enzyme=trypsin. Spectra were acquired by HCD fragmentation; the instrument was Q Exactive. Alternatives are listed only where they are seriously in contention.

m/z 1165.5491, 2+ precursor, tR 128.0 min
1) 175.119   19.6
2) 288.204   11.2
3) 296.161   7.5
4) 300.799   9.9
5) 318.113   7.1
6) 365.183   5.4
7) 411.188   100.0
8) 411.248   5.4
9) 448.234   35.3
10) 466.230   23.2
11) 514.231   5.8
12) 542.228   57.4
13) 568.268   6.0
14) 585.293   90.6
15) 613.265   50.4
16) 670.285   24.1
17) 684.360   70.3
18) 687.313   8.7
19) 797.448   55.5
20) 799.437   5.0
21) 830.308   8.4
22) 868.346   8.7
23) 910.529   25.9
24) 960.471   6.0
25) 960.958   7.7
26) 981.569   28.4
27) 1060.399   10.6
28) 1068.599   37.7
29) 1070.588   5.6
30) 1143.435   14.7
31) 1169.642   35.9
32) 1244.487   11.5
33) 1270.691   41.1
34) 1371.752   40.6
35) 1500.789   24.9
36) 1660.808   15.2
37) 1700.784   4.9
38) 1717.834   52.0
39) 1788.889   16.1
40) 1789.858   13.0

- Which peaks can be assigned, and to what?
  y(1) +R (175.12), y(2) +L (288.20), y(3) +C[+57.0215] (448.23), y(4) +H (585.29), y(5) +V (684.36), y(6) +I (797.45), y(7) +I (910.53), y(8) +A (981.57), y(9) +S (1068.60), y(10) +T (1169.64), y(11) +T (1270.69), y(12) +T (1371.75), y(13) +E (1500.79), y(14) +C[+57.0215] (1660.81), y(15) +G (1717.83), y(16) +A (1788.89), y(17)^2 +M (960.47), b(3) +[-17.0265]-QIA (296.16), b(4) +D (411.19), b(5) +M (542.23), b(6) +A (613.27), b(7) +G (670.29), b(8) +C[+57.0215] (830.31), b(10) +ET (1060.40), y(4)-17 (568.27), y(15)-17 (1700.78), b(11)-18 (1143.44), b(12)-18 (1244.49), a(5) (514.23), ADM internal (318.11)

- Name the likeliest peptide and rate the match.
  [-17.0265]-QIADMAGC[+57.0215]ETTTSAIIVHC[+57.0215]LR (confident)

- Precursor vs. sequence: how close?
  Calculated m/z 1165.5505 implies an error of -1.2 ppm.

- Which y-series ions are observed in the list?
  y1, y2, y3, y4, y5, y6, y7, y8, y9, y10, y11, y12, y13, y14, y15, y16 and y17.

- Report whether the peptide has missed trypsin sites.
  There are none.